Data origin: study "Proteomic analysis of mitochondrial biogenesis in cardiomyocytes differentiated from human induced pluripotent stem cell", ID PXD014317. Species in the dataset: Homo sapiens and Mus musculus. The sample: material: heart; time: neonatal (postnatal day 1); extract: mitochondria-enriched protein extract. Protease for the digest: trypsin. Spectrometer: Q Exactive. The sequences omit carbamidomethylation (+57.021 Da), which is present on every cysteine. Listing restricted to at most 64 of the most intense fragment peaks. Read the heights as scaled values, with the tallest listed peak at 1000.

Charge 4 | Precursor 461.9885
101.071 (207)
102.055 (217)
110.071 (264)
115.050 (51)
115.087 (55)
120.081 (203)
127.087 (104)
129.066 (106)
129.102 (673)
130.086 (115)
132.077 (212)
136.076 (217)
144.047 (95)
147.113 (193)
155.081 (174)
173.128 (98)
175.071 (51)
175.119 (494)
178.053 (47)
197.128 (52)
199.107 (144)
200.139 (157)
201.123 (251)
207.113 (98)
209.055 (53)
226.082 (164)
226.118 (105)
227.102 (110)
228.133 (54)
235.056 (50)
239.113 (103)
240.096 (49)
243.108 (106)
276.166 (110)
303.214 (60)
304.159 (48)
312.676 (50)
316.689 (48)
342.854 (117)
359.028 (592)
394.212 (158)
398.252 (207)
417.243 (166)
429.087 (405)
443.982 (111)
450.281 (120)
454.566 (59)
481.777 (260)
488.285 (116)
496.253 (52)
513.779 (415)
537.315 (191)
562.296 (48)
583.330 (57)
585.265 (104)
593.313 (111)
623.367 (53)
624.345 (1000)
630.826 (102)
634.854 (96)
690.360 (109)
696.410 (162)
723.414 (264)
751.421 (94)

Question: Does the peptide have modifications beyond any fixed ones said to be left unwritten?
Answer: Nope.

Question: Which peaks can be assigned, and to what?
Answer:
y1+ 175.119
y2+ 303.214
y3+ 450.281
y4+ 537.315
y5+ 624.345
y5++ 312.676
y6+ 723.414
y10++ 562.296
y11++ 630.826
y12+++ 454.566
b2+ 243.108
y5-NH3++ 304.159
b2-NH3+ 226.082
imm(Q) 101.071
imm(H) 110.071
imm(F) 120.081

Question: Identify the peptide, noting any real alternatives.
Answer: NQQITHANNTVSSFKR
Reliability: 0.99

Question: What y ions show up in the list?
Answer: y1, y2, y3, y4, y5, y6, y10, y11 and y12.

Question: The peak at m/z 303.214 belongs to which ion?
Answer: Ion: y2+. m/z: 303.214. Corresponds to the last 2 residues (KR), charge 1+.

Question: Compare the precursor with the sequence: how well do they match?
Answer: The calculated value is m/z 461.9895, and the resulting error is -2.2 ppm.

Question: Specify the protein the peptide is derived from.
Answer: Heat shock protein 105 kDa (Hsph1, Q61699, Mus musculus), residues 54 to 69.